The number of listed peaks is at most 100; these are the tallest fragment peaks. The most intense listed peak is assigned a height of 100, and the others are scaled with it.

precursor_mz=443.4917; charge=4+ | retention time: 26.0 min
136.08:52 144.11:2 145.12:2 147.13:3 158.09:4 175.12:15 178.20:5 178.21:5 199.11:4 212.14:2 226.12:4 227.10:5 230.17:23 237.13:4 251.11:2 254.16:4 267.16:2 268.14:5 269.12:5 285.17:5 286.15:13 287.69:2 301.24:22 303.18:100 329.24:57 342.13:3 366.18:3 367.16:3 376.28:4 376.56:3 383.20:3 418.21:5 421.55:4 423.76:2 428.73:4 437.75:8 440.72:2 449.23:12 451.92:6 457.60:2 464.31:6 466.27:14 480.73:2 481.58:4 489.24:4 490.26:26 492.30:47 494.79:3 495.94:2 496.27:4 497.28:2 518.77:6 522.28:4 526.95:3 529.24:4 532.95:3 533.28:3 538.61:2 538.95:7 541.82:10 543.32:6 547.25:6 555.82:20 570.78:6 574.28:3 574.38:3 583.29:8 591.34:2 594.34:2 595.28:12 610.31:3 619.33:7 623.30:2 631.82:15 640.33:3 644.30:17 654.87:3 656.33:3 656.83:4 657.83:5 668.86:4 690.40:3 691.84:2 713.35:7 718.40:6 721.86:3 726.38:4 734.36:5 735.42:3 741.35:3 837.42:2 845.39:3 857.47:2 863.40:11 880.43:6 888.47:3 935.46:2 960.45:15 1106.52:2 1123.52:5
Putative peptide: [TMT6plex]-VYPERPRPEDQR, 99%
Theoretical neutral mass: 1769.9376 Da
Intensity explained: 71%
Bond coverage: 9 of 11
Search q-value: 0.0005
Observed mass: 1769.938 Da
Order not shown by the fragments: P3-E4, P6-R7
Labelled peaks:
  136.08 Imm-Y
  158.09 y1-NH3
  175.12 y1
  199.11 PE-CO internal
  227.10 PE internal
  230.17 cleaved tag
  254.16 RP internal
  285.17 y2-H2O
  286.15 y2-NH3
  301.24 a1
  303.18 y2
  329.24 b1
  342.13 PED internal
  376.56 b7+++
  383.20 PER internal
  418.21 y3
  437.75 b5++
  440.72 y7-NH3++
  449.23 y7++
  451.92 b9+++
  464.31 a2
  481.58 y11+++
  490.26 b10+++
  492.30 b2
  518.77 y8-NH3++
  529.24 y4-H2O
  532.95 b11+++
  533.28 b11+++ isotope
  547.25 y4
  555.82 b7-NH3++
  583.29 y9-NH3++
  595.28 PRPED internal
  631.82 y10-NH3++
  640.33 y10++
  644.30 y5
  668.86 b9-NH3++
  690.40 a4
  713.35 y11-NH3++
  718.40 b4
  721.86 y11++
  726.38 b10-NH3++
  857.47 b5-NH3
  880.43 y7-NH3

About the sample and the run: organism=Mus musculus. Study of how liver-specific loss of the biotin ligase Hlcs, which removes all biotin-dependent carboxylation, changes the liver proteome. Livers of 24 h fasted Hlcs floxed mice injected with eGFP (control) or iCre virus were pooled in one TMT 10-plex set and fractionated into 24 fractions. The sample: run type: fraction series; material: liver; genotype: Hlcs floxed; time: 24 h fasted; tmt mix: eGFP-injected control and iCre-injected Hlcs liver knockout; fraction: 22. The digestion used trypsin. Spectra were acquired by HCD fragmentation; the instrument was Orbitrap Fusion Lumos.